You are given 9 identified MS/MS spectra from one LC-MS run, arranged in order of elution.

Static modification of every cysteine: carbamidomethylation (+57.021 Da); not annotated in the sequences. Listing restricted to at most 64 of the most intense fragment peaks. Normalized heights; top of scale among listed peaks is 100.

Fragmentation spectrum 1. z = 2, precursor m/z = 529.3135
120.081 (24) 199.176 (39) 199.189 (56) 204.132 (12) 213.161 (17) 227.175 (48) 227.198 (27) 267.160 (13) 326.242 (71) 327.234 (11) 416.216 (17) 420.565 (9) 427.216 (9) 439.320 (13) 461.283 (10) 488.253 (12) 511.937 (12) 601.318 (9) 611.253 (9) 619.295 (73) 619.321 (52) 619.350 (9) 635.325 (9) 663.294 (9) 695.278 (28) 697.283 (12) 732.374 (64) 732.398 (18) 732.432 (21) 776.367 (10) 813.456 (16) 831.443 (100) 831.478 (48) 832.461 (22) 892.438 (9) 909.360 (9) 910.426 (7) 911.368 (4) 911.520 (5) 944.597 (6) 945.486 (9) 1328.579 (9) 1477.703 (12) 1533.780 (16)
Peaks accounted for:
* 204.132 = y2 +GK
* 619.295 = y7
* 732.398 = y8 +I
* 831.443 = y9 +V
* 227.175 = b2 +LL
* 326.242 = b3 +V
* 439.320 = b4 +I
* 911.520 = b10
* 813.456 = y9-H2O
* 199.176 = a2
Best match: LLVIGDSGVGK
Match confidence: 95%
Competing matches: none in contention
Modified residues: none
Precursor error: -5.2 ppm
Intensity explained: 40%

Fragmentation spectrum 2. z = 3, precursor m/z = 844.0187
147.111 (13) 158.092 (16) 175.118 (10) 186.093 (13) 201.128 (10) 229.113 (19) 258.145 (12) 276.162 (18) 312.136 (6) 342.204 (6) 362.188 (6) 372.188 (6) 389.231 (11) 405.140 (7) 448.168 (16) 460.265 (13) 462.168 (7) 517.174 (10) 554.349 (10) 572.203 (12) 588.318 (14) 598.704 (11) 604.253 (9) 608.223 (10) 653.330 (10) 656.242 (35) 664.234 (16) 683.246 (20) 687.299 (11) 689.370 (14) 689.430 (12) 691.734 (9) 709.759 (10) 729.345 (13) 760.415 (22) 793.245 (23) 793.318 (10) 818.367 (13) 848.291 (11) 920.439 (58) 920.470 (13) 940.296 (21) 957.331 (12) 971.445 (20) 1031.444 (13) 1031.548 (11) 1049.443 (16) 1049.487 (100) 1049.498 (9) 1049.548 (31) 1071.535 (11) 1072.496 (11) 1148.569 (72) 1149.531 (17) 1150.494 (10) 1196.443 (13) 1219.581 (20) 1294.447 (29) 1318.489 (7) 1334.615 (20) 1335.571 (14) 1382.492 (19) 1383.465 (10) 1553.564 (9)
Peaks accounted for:
* 147.111 = y1 +K
* 389.231 = y3 +LE
* 460.265 = y4 +A
* 689.370 = y6 +TQ
* 760.415 = y7 +A
* 920.439 = y8 +C
* 1049.498 = y9 +E
* 1148.569 = y10 +V
* 1219.581 = y11 +A
* 1334.615 = y12 +D
* 664.234 = b6
* 940.296 = b8 +EM[+15.9949]
* 1382.492 = b12
* 258.145 = y2-H2O
* 517.174 = b5-H2O
* 158.092 = a2
* 372.188 = int(ATQA)
* 405.140 = int(EM[+15.9949]Q)
Best match: NADM[+15.9949]SEEM[+15.9949]QQDAVECATQALEK
Match confidence: 90%
Competing matches: none in contention
Modified residues: oxidation on M4 and oxidation on M8
Precursor error: +1.5 ppm
Intensity explained: 34%

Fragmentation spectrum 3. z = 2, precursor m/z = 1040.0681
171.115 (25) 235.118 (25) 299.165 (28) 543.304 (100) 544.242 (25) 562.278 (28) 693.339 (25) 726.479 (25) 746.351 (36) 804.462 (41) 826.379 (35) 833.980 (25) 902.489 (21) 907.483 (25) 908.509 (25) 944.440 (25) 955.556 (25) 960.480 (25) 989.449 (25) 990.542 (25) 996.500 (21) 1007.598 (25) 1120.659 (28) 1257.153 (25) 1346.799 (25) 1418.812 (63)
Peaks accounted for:
* 543.304 = y5
* 907.483 = y8 +LNH
* 1346.799 = y12
* 171.115 = b2 +AV
* 960.480 = b9
* 544.242 = b5-NH3
Best match: AVENFTAQVIVLNHPGEIK
Match confidence: 90%
Competing matches: none in contention
Modified residues: none
Precursor error: +2.7 ppm
Intensity explained: 28%

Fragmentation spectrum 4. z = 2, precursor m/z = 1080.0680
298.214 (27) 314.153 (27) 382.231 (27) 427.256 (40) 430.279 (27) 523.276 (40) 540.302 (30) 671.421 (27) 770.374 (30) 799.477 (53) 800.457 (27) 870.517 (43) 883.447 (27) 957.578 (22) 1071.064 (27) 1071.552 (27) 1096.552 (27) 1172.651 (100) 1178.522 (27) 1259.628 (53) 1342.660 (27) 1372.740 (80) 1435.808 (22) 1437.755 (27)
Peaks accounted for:
* 430.279 = y4
* 671.421 = y7 +AGL
* 799.477 = y9 +GA
* 870.517 = y10 +A
* 1172.651 = y14
* 1372.740 = y16 +LS
* 883.447 = b8-NH3
* 1342.660 = b14-H2O
* 1071.064 = precursor-H2O++
* 1071.552 = precursor-NH3++
* 298.214 = int(ALI)
Best match: QNALISCLSGGTSAGAAGLIAAR
Match confidence: 90%
Competing matches: none in contention
Modified residues: only the fixed ones
Precursor error: +2.3 ppm
Intensity explained: 54%

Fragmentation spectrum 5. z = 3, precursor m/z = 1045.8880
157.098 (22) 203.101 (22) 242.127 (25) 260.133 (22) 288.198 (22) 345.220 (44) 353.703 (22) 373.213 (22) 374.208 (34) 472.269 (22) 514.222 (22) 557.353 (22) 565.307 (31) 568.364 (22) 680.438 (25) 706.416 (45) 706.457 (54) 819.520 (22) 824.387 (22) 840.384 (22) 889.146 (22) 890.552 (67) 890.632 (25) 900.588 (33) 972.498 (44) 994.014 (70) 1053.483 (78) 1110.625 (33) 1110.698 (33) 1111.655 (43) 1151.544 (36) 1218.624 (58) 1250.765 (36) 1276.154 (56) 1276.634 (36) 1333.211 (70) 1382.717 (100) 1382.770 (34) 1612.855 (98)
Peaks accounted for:
* 288.198 = y2 +LR
* 706.416 = y6
* 819.520 = y7 +L
* 890.552 = y8 +A
* 1110.625 = y10 +GY
* 1612.855 = y14
* 1218.624 = y23++
* 1276.154 = y24++ +D
* 203.101 = b2 +TT
* 373.213 = b4 +GI
* 472.269 = b5 +V
Best match: TTGIVLDSGDGVTHAVPIYEGYALPHAILR
Match confidence: 90%
Competing matches: none in contention
Modified residues: none
Precursor error: +0.7 ppm
Intensity explained: 31%

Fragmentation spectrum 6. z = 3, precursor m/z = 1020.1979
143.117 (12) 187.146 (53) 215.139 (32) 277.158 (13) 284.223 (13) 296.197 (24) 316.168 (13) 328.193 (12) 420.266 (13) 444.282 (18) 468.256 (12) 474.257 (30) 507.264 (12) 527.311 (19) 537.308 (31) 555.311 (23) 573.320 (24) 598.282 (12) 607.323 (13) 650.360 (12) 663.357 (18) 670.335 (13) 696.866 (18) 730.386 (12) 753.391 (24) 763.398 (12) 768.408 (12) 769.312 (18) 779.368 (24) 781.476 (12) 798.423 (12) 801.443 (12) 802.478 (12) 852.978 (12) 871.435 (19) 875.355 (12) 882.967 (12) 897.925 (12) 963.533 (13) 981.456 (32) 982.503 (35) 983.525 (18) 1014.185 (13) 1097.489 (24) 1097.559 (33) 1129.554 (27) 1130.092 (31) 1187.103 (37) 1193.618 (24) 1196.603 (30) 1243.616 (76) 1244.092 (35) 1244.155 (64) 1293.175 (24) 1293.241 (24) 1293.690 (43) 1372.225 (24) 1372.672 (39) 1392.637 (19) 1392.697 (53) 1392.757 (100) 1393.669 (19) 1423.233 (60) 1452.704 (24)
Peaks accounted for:
* 507.264 = y4
* 663.357 = y6 +VG
* 982.503 = y9 +GYV
* 1196.603 = y11 +VD
* 1392.697 = y13 +PV
* 696.866 = y13++
* 753.391 = y14++ +I
* 1187.103 = y23++
* 1243.616 = y24++ +I
* 1293.175 = y25++ +V
* 1372.225 = y27++ +GT
* 215.139 = b2 +TL
* 474.257 = b5 +TGT
* 573.320 = b6 +V
* 801.443 = b8 +ID
* 555.311 = b6-H2O
* 187.146 = a2
* 1014.185 = precursor-H2O+++
* 296.197 = int(PVV)
Best match: TLTGTVIDSGDGVTHVIPVVDGYVVGSCIK
Match confidence: 90%
Competing matches: none in contention
Modified residues: only the fixed ones
Precursor error: +0.9 ppm
Intensity explained: 36%

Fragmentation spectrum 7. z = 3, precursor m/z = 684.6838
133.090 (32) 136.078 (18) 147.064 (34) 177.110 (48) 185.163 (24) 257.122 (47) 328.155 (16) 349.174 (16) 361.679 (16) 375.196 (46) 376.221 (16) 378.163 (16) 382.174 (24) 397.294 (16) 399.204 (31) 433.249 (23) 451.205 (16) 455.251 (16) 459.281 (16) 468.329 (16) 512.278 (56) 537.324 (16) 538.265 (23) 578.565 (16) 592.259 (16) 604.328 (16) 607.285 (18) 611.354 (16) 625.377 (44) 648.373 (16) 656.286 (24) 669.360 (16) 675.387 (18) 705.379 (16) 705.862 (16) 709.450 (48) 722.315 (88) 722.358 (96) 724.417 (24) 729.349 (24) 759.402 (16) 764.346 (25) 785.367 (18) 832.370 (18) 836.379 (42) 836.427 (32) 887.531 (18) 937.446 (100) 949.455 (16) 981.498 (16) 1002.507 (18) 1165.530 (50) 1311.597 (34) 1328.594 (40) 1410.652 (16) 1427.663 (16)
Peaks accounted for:
* 538.265 = y4
* 722.358 = y6 +PS
* 361.679 = y6++
* 836.379 = y7 +N
* 937.446 = y8 +T
* 1165.530 = y10 +DI
* 1328.594 = y11 +Y
* 1427.663 = y12 +V
* 257.122 = b3 +GAQ
* 328.155 = b4 +A
* 399.204 = b5 +A
* 512.278 = b6 +I
* 625.377 = b7 +I
* 724.417 = b8 +V
* 1002.507 = b10 +YD
* 607.285 = y5-H2O
* 1311.597 = y11-NH3
* 656.286 = y11-NH3++
* 1410.652 = y12-NH3
* 382.174 = b5-NH3
* 376.221 = int(IVY)
* 378.163 = int(VYD)
* 136.078 = Imm-Y
Best match: GAQAAIIVYDITNPSSFER
Match confidence: 99%
Competing matches: none in contention
Modified residues: none
Precursor error: -1.4 ppm
Intensity explained: 50%

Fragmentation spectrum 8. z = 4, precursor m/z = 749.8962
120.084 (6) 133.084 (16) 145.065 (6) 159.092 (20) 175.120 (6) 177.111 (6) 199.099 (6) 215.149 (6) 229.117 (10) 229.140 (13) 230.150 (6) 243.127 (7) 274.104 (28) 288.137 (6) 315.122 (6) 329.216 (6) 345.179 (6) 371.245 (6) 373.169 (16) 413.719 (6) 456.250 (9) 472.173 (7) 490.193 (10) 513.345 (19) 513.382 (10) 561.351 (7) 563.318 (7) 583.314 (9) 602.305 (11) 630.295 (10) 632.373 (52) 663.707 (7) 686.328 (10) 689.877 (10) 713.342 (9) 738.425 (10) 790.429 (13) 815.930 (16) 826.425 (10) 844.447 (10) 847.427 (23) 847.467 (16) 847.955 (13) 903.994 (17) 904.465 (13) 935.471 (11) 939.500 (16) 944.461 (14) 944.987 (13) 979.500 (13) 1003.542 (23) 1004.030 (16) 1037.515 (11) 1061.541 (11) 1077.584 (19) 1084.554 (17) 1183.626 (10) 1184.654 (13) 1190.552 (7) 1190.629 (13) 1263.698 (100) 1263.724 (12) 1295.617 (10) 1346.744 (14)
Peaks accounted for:
* 175.120 = y1 +R
* 513.345 = y4 +KPL
* 1263.724 = y11
* 632.373 = y11++
* 689.877 = y12++ +D
* 903.994 = y16++
* 939.500 = y17++ +A
* 1003.542 = y18++ +Q
* 274.104 = b3 +SGE
* 373.169 = b4 +V
* 844.447 = b9
* 713.342 = b8-H2O
* 826.425 = b9-H2O
* 345.179 = a4
Best match: SGEVTGVTLFQALDSIDPPSRPTDKPLR
Match confidence: 90%
Competing matches: none in contention
Modified residues: none
Precursor error: -1.9 ppm
Intensity explained: 27%

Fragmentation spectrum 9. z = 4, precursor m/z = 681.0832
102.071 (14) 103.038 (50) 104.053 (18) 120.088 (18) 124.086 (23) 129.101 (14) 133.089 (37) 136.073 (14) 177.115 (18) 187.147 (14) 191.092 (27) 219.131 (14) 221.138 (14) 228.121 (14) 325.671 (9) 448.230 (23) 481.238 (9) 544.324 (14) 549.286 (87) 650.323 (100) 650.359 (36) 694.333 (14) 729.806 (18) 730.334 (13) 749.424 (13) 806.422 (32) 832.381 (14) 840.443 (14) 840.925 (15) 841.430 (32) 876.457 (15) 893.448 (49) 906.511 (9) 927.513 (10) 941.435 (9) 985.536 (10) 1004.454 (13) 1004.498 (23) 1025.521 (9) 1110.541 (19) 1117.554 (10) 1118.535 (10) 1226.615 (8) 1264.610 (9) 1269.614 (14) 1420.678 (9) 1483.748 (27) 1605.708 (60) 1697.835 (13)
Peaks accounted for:
* 448.230 = y3 +CLR
* 549.286 = y4 +T
* 650.323 = y5 +T
* 325.671 = y5++
* 806.422 = y7 +GV
* 893.448 = y8 +S
* 1697.835 = b16
* 730.334 = b7-NH3
* 840.925 = b16-NH3++
* 187.147 = a2
* 104.053 = Imm-M
Best match: LTNPTYGDLNHLVSATMSGVTTCLR
Match confidence: 90%
Competing matches: none in contention
Modified residues: only the fixed ones
Precursor error: -8.3 ppm
Intensity explained: 35%

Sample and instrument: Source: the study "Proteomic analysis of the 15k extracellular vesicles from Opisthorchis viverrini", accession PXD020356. Derived from Opisthorchis viverrini. Experimental condition: material: extracellular vesicles pelleting at 15,000 g (microvesicles); extract: EV cargo (luminal) proteins. Digested with trypsin. Source instrument: TripleTOF 6600.